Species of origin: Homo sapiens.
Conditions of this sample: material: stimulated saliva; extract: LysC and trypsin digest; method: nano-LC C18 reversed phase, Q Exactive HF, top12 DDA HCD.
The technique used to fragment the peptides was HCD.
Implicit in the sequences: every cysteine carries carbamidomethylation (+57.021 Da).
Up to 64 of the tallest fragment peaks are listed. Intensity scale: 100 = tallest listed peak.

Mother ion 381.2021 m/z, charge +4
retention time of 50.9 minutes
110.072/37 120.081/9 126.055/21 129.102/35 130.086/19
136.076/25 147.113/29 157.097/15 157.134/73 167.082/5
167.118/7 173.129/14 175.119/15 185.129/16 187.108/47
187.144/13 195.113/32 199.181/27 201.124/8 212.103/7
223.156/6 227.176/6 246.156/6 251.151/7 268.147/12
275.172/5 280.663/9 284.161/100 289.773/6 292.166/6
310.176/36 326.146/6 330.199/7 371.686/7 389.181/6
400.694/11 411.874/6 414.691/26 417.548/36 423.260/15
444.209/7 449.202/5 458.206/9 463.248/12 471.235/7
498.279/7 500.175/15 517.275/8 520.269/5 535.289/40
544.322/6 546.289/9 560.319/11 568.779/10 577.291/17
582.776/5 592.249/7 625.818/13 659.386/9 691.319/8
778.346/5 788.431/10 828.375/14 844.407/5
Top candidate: ALSPNNHEVHIYK
Confidence: 99%
Next best: none
Formula: C68H104N20O20 | Theoretical neutral mass: 1520.7736 Da | Precursor error: +3.8 ppm | Bonds covered: 11 of 12 | Source protein: Actin-related protein 2/3 complex subunit 1A (ARPC1A, Q92747) | Location: 24-36 | Organism: Homo sapiens | Measured neutral mass: 1520.779 Da
Annotation: 110.072 is imm. H | 129.102 is y1-18 | 130.086 is y1-17 | 136.076 is imm. Y | 147.113 is y1 | 157.134 is a2 | 167.118 is b2-18 | 185.129 is b2 | 280.663 is y4^2+ | 292.166 is y2-18 | 310.176 is y2 | 326.146 is int PNN | 330.199 is y5^2+ | 417.548 is y10^3+ | 423.260 is y3 | 463.248 is y7^2+ | 520.269 is y8^2+ | 560.319 is y4 | 568.779 is y9-17^2+ | 577.291 is y9^2+ | 592.249 is int PNNHE | 625.818 is y10^2+ | 659.386 is y5 | 691.319 is int PNNHEV | 788.431 is y6